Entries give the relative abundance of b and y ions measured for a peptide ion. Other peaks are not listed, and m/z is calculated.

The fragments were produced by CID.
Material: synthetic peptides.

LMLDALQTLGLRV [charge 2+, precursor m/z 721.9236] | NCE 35
245.132	4	b2
274.187	12	y2
358.216	2	b3
387.271	8	y3
444.293	42	y4
473.243	6	b4
543.319	1	y10²⁺
544.280	8	b5
557.377	17	y5
599.861	12	y11²⁺
657.364	18	b6
658.425	26	y6
663.384	100	b12²⁺
665.382	9	y12²⁺
785.423	13	b7
786.483	27	y7
886.470	12	b8
899.567	14	y8
970.604	13	y9
999.554	23	b9
1056.576	9	b10
1085.631	10	y10
1169.660	16	b11
1198.715	8	y11

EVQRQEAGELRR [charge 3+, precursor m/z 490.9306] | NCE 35
175.119	10	y1
222.656	34	y3²⁺
287.177	1	y4²⁺
315.688	5	y5²⁺
331.220	2	y2
351.206	100	y6²⁺
415.728	6	y7²⁺
444.304	4	y3
479.757	13	y8²⁺
513.278	3	b4
514.244	1	b9²⁺
557.807	3	y9²⁺
570.786	2	b10²⁺
621.837	8	y10²⁺
630.368	5	y5
641.337	5	b5
648.836	18	b11²⁺
671.371	2	y11²⁺
701.405	2	y6
770.379	23	b6
841.416	1	b7
898.438	2	b8
1027.480	9	b9

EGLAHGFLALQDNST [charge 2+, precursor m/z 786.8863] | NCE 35
300.155	2	b3
321.140	2	y3
356.674	2	b7²⁺
436.167	8	y4
505.277	1	b10²⁺
508.251	5	b5
564.226	39	y5
565.273	8	b6
569.306	11	b11²⁺
626.820	8	b12²⁺
637.312	1	y12²⁺
677.310	46	y6
683.841	28	b13²⁺
693.854	11	y13²⁺
712.341	25	b7
722.365	4	y14²⁺
727.357	100	b14²⁺
748.347	28	y7
825.425	42	b8
861.431	14	y8
896.462	55	b9
1008.500	4	y9
1009.547	72	b10
1065.521	4	y10
1137.605	40	b11
1202.580	5	y11
1252.632	16	b12
1273.617	2	y12
1366.675	4	b13

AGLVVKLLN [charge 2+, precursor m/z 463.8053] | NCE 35
133.061	4	y1
242.150	27	b3
244.166	2	y4²⁺
246.145	5	y2
293.700	3	y5²⁺
341.218	49	b4
343.234	2	y6²⁺
359.229	4	y3
397.779	6	b8²⁺
399.776	31	y7²⁺
428.287	4	y8²⁺
440.287	22	b5
487.324	29	y4
568.382	10	b6
586.392	100	y5
681.466	10	b7
685.461	48	y6
794.550	61	b8
798.545	4	y7

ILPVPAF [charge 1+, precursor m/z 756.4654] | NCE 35
227.175	2	b2
237.123	1	y2
324.228	5	b3
334.176	74	y3
423.297	23	b4
520.349	1	b5
530.297	100	y5
591.386	9	b6
643.381	1	y6

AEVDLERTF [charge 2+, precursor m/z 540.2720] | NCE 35
166.086	9	y1
201.087	35	b2
267.134	13	y2
300.155	17	b3
407.209	8	b7²⁺
415.182	14	b4
423.235	26	y3
440.232	36	y7²⁺
457.733	100	b8²⁺
504.753	18	y8²⁺
528.266	32	b5
552.278	45	y4
657.309	15	b6
665.362	25	y5
780.389	58	y6
813.410	24	b7
879.457	59	y7
914.458	27	b8

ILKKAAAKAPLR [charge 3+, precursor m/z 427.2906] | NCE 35
175.119	4	y1
193.132	3	y3²⁺
227.175	9	b2
228.650	3	y4²⁺
242.186	2	b4²⁺
288.203	2	y2
292.698	4	y5²⁺
328.216	3	y6²⁺
348.742	2	b7²⁺
363.735	2	y7²⁺
385.256	36	y3
399.253	11	y8²⁺
412.789	26	b8²⁺
448.308	11	b9²⁺
456.293	36	y4
463.301	26	y9²⁺
483.365	4	b4
496.834	1	b10²⁺
527.348	100	y10²⁺
553.376	6	b11²⁺
554.402	2	b5
583.890	33	y11²⁺
584.388	45	y5
625.440	2	b6
655.425	2	y6
696.477	5	b7
726.462	2	y7
797.499	5	y8
824.572	1	b8

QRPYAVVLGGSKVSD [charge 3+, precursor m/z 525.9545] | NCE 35
221.077	11	y2
320.145	2	y3
358.198	2	b6²⁺
382.220	8	b3
407.732	19	b7²⁺
431.237	3	y9²⁺
448.240	4	y4
464.274	56	b8²⁺
480.772	1	y10²⁺
492.785	27	b9²⁺
516.290	4	y11²⁺
535.272	2	y5
564.812	6	b11²⁺
592.294	17	y6
628.859	13	b12²⁺
649.315	42	y7
678.393	100	b13²⁺
715.389	5	b6
721.909	57	b14²⁺
762.399	5	y8
814.457	12	b7

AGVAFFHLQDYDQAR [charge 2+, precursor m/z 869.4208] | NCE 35
299.171	3	b4
374.215	28	y3
446.240	7	b5
486.259	1	b9²⁺
489.242	9	y4
504.741	1	y8²⁺
573.270	19	y9²⁺
593.308	7	b6
625.304	2	b11²⁺
646.805	19	y10²⁺
652.305	77	y5
682.817	1	b12²⁺
720.339	32	y11²⁺
730.367	41	b7
746.846	3	b13²⁺
755.857	44	y12²⁺
767.332	37	y6
782.365	2	b14²⁺
805.392	12	y13²⁺
833.902	10	y14²⁺
843.451	52	b8
895.390	51	y7
971.510	18	b9
1008.474	74	y8
1086.537	55	b10
1145.533	100	y9
1249.600	8	b11
1292.602	43	y10
1364.627	28	b12
1439.670	12	y11
1492.686	5	b13
1510.707	2	y12
1563.723	7	b14

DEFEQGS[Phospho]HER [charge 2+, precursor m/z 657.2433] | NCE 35
245.077	2	b2
392.145	1	b3
521.188	2	b4
535.209	7	y8²⁺
599.730	11	y9²⁺
608.219	100	y4
649.246	8	b5

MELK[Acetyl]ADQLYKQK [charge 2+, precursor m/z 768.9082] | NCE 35
261.090	14	b2
275.171	6	y2
374.174	11	b3
403.266	15	y3
404.240	2	y6²⁺
461.753	2	y7²⁺
486.247	4	b8²⁺
544.280	23	b4
566.330	34	y4
582.325	28	y9²⁺
615.317	11	b5
631.826	2	b10²⁺
638.867	100	y10²⁺
679.414	20	y5
695.855	13	b11²⁺
703.388	27	y11²⁺
730.344	33	b6
807.472	67	y6
858.403	11	b7
922.499	51	y7
971.487	25	b8
993.536	89	y8
1134.550	24	b9
1163.642	31	y9
1262.645	10	b10
1276.726	15	y10
1390.703	23	b11

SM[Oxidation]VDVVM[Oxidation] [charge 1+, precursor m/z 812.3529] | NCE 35
235.075	1	b2
265.122	9	y2
334.143	3	b3
364.190	3	y3
449.170	16	b4
479.217	7	y4
548.238	67	b5
578.285	15	y5
647.307	100	b6

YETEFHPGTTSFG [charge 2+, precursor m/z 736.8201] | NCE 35
223.108	6	y2
293.113	30	b2
310.140	3	y3
394.161	9	b3
404.169	1	b6²⁺
411.187	4	y4
475.722	2	y9²⁺
481.206	1	b8²⁺
512.235	2	y5
523.203	10	b4
531.730	1	b9²⁺
569.257	3	y6
582.254	6	b10²⁺
590.767	25	y11²⁺
625.770	21	b11²⁺
655.288	6	y12²⁺
666.309	72	y7
670.272	14	b5
699.304	62	b12²⁺
803.368	36	y8
807.331	59	b6
904.384	2	b7
950.437	47	y9
961.405	2	b8
1062.453	12	b9
1079.479	24	y10
1163.500	16	b10
1180.527	100	y11
1250.532	25	b11
1309.570	3	y12

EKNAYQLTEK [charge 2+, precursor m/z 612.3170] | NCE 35
258.145	9	b2
276.155	12	y2
372.188	14	b3
377.203	45	y3
443.225	9	b4
490.287	40	y4
547.796	11	y9²⁺
618.346	30	y5
734.347	2	b6
781.409	58	y6
847.431	4	b7
852.446	100	y7
948.479	4	b8
1077.521	4	b9